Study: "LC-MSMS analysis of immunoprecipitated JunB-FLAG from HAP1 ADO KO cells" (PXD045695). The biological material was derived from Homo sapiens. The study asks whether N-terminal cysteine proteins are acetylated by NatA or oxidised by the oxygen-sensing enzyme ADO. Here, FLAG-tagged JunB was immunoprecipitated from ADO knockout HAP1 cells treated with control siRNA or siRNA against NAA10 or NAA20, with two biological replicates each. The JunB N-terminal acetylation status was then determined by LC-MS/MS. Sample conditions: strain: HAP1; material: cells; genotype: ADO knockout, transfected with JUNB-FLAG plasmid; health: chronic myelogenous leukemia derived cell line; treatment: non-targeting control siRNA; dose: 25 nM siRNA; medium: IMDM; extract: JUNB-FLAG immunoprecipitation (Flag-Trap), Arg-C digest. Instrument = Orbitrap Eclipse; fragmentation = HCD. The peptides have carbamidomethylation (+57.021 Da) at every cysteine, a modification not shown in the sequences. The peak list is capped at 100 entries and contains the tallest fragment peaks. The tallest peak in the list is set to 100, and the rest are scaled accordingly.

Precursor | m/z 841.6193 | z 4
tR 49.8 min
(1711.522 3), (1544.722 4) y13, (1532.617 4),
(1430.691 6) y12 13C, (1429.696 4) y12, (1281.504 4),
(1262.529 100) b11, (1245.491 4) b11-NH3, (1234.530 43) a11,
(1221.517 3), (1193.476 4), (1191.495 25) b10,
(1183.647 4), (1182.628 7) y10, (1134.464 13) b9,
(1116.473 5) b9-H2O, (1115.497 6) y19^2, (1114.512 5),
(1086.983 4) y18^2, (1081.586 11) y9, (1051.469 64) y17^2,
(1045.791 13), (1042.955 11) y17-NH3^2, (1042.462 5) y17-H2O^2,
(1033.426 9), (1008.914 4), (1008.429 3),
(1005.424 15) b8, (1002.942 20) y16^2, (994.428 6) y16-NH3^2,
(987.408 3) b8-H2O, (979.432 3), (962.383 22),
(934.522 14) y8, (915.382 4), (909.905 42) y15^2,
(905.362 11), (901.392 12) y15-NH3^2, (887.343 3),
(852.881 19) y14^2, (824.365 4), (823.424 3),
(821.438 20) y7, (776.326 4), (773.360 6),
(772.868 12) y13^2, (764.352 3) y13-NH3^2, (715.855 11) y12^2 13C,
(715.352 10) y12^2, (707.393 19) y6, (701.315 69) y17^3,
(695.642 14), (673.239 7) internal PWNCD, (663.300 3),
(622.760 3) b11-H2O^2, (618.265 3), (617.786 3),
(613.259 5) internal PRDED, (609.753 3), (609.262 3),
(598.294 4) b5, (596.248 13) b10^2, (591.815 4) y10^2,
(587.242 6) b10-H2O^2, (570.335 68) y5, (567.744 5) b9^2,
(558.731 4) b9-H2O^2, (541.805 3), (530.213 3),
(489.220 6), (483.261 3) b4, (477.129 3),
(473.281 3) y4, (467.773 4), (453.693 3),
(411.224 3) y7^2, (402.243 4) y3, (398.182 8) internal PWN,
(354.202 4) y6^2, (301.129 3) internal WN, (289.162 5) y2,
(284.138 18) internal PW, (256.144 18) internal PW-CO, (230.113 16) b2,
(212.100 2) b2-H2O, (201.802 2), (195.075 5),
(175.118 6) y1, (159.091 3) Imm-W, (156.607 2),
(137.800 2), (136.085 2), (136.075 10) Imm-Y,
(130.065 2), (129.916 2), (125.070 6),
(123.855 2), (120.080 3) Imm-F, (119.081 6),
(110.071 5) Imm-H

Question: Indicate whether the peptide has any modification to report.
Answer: Nope.

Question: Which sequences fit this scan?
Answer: TQPRDEDYEGAPWNCDSCTFLNHPALNR
Reliability: 99%
Close rivals: none

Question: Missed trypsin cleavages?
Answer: 1; cleavage was missed after R4.